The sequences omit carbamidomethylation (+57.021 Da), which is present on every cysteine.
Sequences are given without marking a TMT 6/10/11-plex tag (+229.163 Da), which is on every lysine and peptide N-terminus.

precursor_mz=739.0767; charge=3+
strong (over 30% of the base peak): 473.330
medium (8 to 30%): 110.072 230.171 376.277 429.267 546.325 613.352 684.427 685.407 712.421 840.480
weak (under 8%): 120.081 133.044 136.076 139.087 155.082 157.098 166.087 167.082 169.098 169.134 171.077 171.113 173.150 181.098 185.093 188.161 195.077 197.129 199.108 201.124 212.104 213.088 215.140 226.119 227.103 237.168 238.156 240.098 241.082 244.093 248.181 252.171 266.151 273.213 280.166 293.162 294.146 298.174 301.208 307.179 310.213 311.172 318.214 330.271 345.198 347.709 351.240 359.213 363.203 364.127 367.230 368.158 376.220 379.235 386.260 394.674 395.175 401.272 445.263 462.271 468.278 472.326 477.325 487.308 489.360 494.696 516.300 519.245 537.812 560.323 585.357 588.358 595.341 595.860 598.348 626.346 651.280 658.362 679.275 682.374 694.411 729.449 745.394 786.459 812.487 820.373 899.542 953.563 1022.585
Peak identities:
376.277  y1 +K
473.330  y2 +P
237.168  y2^2
588.358  y3 +D
685.407  y4 +P
786.459  y5 +T
899.542  y6 +L
301.208  b1 +A
429.267  b2 +Q
613.352  b4 +PS
712.421  b5 +V
840.480  b6 +Q
953.563  b7 +I
595.341  b4-H2O
694.411  b5-H2O
1022.585  b8-H3PO4
273.213  a1
401.272  a2
585.357  a4
684.427  a5
812.487  a6
157.098  internal PS-CO
167.082  internal PS-H2O
169.134  internal PV-CO
171.113  internal TP-CO
181.098  internal TP-H2O
185.093  internal PS
197.129  internal PV
199.108  internal TP
213.088  internal PD
215.140  internal LT
226.119  internal QP
310.213  internal PVL
364.127  internal S[Phospho]PV
230.171  intact tag
Possible identities:
#1 AQPSVQIS[Phospho]PVLTPDPK [0.99]
Explained intensity: 62%
Protein match: Synaptojanin-1 (Synj1, Q8CHC4)
Protein positions: 1343-1358
Measured neutral mass: 2214.208 Da
Residues the ladder does not order: P3-S4, S8-V10

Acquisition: The material is from Mus musculus. The sample: strain: C57BL/6J; material: pancreatic islets.